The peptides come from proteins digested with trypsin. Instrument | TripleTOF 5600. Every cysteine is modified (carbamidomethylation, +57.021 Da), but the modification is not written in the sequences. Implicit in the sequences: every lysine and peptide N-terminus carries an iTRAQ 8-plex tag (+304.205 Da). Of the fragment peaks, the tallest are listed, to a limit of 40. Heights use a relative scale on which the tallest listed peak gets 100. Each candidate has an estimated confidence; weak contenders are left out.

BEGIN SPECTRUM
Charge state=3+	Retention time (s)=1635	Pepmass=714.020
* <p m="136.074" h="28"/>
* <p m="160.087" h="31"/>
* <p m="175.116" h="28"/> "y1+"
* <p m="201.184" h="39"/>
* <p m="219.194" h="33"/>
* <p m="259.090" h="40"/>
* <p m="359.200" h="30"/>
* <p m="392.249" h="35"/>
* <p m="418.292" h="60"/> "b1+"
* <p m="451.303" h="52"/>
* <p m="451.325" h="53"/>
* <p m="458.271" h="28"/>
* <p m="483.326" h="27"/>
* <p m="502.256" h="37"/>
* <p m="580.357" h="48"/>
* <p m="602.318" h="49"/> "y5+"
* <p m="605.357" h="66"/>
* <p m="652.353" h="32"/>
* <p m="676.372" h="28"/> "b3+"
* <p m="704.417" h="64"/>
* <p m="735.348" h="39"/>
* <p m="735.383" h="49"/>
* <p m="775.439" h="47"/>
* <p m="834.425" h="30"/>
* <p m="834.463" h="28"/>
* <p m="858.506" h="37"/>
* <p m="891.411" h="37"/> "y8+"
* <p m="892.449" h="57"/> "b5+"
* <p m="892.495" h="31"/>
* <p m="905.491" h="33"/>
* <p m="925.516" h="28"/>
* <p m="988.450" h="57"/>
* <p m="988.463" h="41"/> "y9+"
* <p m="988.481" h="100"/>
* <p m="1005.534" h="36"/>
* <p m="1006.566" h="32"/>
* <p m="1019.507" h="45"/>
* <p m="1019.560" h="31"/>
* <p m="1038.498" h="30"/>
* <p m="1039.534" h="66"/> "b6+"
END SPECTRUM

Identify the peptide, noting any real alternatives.
IEESEFLPSSN(deam)GELQR
Confidence: probable, 95%

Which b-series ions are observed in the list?
b1, b3, b5 and b6.

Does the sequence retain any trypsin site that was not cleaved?
Zero.

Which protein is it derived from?
MHD1 domain-containing protein (Ahy_B08g089972, A0A444XZA6), residues 356 to 371 (other genes whose proteins hold it: 1).

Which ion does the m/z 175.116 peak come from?
The signal at m/z 175.116 corresponds to y1+, namely the last residue (R), charge 1+.